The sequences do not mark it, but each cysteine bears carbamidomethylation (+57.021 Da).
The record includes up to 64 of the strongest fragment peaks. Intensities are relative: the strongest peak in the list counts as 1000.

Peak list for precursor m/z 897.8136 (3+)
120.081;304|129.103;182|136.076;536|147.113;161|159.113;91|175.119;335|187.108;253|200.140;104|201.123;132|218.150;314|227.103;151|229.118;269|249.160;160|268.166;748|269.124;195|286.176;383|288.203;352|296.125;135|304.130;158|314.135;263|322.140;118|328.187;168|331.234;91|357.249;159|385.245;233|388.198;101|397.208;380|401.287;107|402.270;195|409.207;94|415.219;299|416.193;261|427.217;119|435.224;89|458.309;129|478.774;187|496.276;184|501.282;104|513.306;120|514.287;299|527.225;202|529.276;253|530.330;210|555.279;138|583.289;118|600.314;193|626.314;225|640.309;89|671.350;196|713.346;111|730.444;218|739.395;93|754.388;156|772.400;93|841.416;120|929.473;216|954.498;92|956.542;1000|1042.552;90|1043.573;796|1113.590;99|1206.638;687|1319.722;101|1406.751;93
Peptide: VSVVEPGNFIAATSLYSPESIQAIAK [0.99]
PTMs: none
Elemental formula: C122H195N29O39
Precursor error: +0.8 ppm
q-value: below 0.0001
Protein match: D-beta-hydroxybutyrate dehydrogenase, mitochondrial (BDH1, Q02338)
Location: 233-258
Protein's organism: Homo sapiens
Order not fixed by the main ion series: V1-S2, P6-F9, A12-T13, P18-E19, S20-I21
Peaks accounted for:
m/z 120.08: Imm-F
m/z 129.10: y1-H2O
m/z 136.08: Imm-Y
m/z 147.11: y1
m/z 159.11: a2
m/z 187.11: b2
m/z 200.14: y2-H2O
m/z 201.12: y2-NH3
m/z 218.15: y2
m/z 227.10: EP internal
m/z 229.12: VE internal
m/z 268.17: b3-H2O
m/z 269.12: PGN internal
m/z 286.18: b3
m/z 296.13: SPE-H2O internal
m/z 314.14: SPE internal
m/z 328.19: VVE internal
m/z 331.23: y3
m/z 357.25: a4
m/z 385.25: b4
m/z 402.27: y4
m/z 415.22: SVVE internal
m/z 416.19: PGNF internal
m/z 427.22: PESI internal
m/z 478.77: y9++
m/z 496.28: b5-H2O
m/z 513.31: y5-NH3
m/z 514.29: b5
m/z 529.28: PGNFI internal
m/z 530.33: y5
m/z 555.28: PESIQ internal
m/z 600.31: PGNFIA internal
m/z 626.31: PESIQA internal
m/z 730.44: y7
m/z 929.47: b9
m/z 956.54: y9
m/z 1042.55: b10
m/z 1043.57: y10
m/z 1113.59: b11
m/z 1206.64: y11
m/z 1319.72: y12
m/z 1406.75: y13

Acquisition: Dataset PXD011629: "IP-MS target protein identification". Experimental condition: material: SDS-PAGE gel band of immunoprecipitate; treatment: immunoprecipitation with monoclonal antibody; extract: antibody pull-down, in-gel digest. The protease here was trypsin. Ions fragmented via HCD.